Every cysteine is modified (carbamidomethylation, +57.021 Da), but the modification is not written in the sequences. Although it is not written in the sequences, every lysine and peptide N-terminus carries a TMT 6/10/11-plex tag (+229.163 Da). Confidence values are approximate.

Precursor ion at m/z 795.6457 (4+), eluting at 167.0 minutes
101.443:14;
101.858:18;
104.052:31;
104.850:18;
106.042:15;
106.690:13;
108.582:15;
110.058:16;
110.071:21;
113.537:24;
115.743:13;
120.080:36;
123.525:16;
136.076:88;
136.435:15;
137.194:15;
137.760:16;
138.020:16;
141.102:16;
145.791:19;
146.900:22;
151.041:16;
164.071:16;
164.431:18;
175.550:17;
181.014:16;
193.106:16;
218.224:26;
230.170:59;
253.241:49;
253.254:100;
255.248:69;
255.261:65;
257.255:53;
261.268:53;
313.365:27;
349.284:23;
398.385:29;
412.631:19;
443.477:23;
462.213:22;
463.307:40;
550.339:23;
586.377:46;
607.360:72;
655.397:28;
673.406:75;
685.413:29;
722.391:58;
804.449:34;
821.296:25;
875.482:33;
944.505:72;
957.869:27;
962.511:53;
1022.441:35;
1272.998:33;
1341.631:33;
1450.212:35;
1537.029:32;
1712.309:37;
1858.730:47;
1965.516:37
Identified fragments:
m/z 136.08: immonium Y
m/z 673.41: b5
m/z 944.51: b8-H2O
m/z 607.36: y4
m/z 230.17: tag ion
m/z 722.39: y5
m/z 962.51: b8
m/z 586.38: b4
m/z 463.31: y2
m/z 120.08: immonium F
m/z 804.45: b6
m/z 875.48: b7
m/z 104.05: immonium M
m/z 655.40: b5-H2O
m/z 550.34: y3
Putative IDs:
1. GVSISMASLYQPAEDGTFTCLDGSSK: fairly high, 90%
Mods: only the fixed ones; Chemical formula: C131[13C]8H221N31[15N]2O47S2; Calculated mass: 3178.5568 Da; Error: -1.0 ppm; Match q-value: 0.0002

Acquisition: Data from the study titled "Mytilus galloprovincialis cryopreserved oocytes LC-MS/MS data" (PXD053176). organism=Mytilus galloprovincialis. The sample: material: oocytes; multiplexed conditions: seawater control, DMSO 1.5 M, ethylene glycol 1.5 M, each cryoprotectant with flash freezing or monitored slow freezing; fraction: 5. Proteins were proteolysed with trypsin. The spectra were recorded on LTQ Orbitrap Elite.